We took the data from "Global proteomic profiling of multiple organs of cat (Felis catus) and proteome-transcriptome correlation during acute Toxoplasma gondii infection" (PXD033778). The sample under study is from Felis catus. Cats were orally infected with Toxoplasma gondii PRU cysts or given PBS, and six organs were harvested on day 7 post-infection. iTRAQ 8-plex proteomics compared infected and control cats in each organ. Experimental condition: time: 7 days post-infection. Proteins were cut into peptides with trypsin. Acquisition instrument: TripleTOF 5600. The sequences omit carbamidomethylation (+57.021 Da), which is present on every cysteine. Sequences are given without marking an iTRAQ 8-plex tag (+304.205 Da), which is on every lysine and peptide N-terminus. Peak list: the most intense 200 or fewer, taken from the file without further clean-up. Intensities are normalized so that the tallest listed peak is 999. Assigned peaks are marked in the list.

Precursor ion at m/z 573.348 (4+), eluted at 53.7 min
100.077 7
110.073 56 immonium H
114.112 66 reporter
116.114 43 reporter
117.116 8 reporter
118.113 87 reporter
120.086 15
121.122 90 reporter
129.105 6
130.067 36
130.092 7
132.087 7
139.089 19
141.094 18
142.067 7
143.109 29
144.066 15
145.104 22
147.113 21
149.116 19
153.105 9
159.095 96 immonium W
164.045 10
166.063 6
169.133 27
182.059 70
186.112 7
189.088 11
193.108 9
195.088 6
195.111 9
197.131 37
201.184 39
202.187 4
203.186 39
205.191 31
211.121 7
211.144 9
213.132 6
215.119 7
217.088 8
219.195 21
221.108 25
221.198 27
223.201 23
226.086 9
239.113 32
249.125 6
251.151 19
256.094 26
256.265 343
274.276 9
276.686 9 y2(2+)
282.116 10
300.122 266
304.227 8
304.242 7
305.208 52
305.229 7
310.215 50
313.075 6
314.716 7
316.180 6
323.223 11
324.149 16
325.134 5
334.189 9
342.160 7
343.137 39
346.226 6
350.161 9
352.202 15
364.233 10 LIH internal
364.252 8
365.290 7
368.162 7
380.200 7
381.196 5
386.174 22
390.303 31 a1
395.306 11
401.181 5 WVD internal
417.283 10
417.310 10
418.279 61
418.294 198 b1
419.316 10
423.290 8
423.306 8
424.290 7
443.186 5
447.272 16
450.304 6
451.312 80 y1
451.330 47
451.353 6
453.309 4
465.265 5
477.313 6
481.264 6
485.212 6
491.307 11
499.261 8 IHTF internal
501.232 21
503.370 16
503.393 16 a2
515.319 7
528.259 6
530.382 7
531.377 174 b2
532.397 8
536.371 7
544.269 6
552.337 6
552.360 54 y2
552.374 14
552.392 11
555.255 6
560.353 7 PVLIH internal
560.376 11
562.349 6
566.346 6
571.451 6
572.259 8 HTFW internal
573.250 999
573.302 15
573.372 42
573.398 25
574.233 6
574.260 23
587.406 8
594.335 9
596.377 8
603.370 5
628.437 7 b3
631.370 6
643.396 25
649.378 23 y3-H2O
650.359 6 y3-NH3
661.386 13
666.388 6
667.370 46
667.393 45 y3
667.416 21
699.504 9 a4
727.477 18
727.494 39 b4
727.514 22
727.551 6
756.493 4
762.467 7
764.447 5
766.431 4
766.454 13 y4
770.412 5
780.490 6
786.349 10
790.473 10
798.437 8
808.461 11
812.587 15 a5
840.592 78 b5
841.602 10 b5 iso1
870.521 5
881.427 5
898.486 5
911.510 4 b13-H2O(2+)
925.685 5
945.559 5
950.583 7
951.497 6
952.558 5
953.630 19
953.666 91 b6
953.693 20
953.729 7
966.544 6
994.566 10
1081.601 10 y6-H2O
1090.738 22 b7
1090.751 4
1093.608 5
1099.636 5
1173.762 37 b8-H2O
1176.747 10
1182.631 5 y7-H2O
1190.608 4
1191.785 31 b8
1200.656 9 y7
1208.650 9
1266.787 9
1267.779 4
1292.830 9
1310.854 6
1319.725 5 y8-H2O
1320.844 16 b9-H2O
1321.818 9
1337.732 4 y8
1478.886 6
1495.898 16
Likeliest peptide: LLPVLIHTFWVDTK (prob. 0.99)
Mods: only the fixed ones
Calculated mass: 2289.3710 Da
Explained intensity: 29%
Cleavages seen: 12 of 13